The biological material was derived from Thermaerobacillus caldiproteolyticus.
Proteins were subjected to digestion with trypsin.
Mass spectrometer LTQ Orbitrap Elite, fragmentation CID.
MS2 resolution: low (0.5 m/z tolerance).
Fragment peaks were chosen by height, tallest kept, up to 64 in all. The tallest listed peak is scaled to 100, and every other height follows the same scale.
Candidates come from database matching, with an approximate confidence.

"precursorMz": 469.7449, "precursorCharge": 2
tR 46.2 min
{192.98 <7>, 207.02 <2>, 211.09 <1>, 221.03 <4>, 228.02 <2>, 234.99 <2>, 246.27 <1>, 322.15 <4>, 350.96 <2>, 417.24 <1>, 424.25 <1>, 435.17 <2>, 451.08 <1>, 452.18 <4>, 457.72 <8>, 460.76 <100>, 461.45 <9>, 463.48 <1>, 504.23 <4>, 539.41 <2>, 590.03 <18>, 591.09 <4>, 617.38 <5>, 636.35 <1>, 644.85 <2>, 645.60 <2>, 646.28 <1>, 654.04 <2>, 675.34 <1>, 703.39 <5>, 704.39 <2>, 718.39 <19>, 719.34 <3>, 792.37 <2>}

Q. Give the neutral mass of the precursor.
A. First m/z − 1.00728, then × 2: 937.475 Da.

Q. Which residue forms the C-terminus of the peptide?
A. Lysine, written K.

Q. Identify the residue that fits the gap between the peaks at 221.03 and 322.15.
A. Spacing 101.12 -> threonine (T), residue mass 101.05.

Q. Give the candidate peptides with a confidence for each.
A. GYTIEEVK
Confidence: 0.99
Competing matches: nothing close

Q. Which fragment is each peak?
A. [(192.98, "a2"), (221.03, "b2"), (322.15, "b3"), (435.17, "b4"), (460.76, "precursor-18^2"), (461.45, "precursor-17^2"), (504.23, "y4"), (617.38, "y5"), (718.39, "y6"), (719.34, "y6+i"), (792.37, "b7")]

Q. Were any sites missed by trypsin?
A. No.

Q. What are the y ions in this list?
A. y4, y5 and y6.

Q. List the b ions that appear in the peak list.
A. b2, b3, b4 and b7.